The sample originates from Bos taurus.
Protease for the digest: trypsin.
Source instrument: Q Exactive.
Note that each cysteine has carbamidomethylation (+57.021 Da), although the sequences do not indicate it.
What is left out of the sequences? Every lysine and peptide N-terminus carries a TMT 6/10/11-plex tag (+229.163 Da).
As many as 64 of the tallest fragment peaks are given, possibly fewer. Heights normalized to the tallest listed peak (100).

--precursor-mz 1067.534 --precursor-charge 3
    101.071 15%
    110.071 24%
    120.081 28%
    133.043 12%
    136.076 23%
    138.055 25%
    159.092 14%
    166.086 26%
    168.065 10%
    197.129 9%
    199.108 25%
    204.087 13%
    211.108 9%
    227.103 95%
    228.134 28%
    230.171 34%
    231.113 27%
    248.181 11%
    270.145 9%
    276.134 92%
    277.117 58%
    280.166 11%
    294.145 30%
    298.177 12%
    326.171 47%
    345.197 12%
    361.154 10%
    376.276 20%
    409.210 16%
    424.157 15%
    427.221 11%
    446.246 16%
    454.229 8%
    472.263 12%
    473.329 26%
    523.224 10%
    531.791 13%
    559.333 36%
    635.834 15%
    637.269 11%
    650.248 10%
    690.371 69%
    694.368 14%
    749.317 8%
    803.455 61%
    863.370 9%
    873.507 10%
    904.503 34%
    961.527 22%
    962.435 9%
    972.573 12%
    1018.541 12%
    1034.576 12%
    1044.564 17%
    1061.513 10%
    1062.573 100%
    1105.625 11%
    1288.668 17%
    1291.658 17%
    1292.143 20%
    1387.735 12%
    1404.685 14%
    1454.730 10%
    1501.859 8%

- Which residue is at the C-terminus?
  F, that is, phenylalanine.

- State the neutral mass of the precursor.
  Taking the proton mass 1.00728 off the m/z and then multiplying by 3 gives 3199.580 Da.

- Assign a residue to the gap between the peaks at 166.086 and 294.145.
  Spacing 128.059 -> glutamine (Q), residue mass 128.059.

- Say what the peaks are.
  y(1)+ 166.086
y(2)+ 294.145
b(1)+ 345.197
b(2)+ 446.246
b(3)+ 559.333
b(4)+ 690.371
b(5)+ 803.455
b(6)+ 904.503
b(7)+ 961.527
b(8)+ 1062.573
b(10)+ 1288.668
b(11)+ 1387.735
b(22)++ 1291.658
b(24)++ 1404.685
y(2)-H2O+ 276.134
y(2)-NH3+ 277.117
b(8)-H2O+ 1044.564
a(8)+ 1034.576
internal TP 199.108
internal PE 227.103
internal VQ 228.134
internal PEV 326.171
internal VTC 361.154
internal GHDN 424.157
internal TPEV 427.221
internal PEVQ 454.229
Q immonium 101.071
H immonium 110.071
F immonium 120.081
C(cam) immonium 133.043
whole tag 230.171

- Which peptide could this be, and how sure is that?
  DTLMITGTPEVTCVVVNVGHDNPEVQF
Assignment confidence: firm
Alternatives: none

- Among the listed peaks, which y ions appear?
  y1 and y2.

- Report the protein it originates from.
  Ig-like domain-containing protein (A0AAA9T0J6), residues 94 to 120 (shared; other genes: 1).

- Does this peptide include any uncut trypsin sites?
  Missed cleavages: none.

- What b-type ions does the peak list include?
  b1, b2, b3, b4, b5, b6, b7, b8, b10, b11, b22 and b24.